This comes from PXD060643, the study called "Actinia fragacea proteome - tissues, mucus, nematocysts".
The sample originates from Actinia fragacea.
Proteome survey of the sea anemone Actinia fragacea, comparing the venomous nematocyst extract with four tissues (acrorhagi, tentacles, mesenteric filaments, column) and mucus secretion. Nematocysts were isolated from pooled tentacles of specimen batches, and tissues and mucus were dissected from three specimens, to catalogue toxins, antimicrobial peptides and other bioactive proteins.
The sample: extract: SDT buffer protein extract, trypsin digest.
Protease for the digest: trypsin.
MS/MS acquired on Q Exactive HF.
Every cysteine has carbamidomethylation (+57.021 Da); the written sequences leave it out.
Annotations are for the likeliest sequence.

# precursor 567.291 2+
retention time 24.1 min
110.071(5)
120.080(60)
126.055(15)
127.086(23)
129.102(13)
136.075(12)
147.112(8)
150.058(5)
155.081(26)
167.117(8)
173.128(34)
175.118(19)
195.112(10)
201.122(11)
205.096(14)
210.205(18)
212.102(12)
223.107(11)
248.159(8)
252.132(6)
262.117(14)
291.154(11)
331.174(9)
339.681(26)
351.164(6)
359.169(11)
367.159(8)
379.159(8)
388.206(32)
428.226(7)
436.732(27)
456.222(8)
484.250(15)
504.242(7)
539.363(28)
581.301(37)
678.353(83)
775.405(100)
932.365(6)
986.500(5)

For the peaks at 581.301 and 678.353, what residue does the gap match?
The residue matching the gap of 97.052 is proline (P), residue mass 97.053.

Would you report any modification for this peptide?
Negative.

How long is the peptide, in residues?
11 residues in total.

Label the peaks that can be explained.
175.12 = y1, 484.25 = y4, 581.30 = y5, 291.15 = y5++, 678.35 = y6, 339.68 = y6++, 775.41 = y7, 388.21 = y7++, 436.73 = y8++, 986.50 = y10, 205.10 = b2, 262.12 = b3, 359.17 = b4, 456.22 = b5, 331.17 = a4, 428.23 = a5, 127.09 = int(GP-CO), 155.08 = int(GP), 167.12 = int(PP-CO), 195.11 = int(PP), 212.10 = int(GGP), 252.13 = int(GPP), 504.24 = int(PPPPD), 120.08 = immonium F

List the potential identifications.
FGGPPPPPPDR, 99%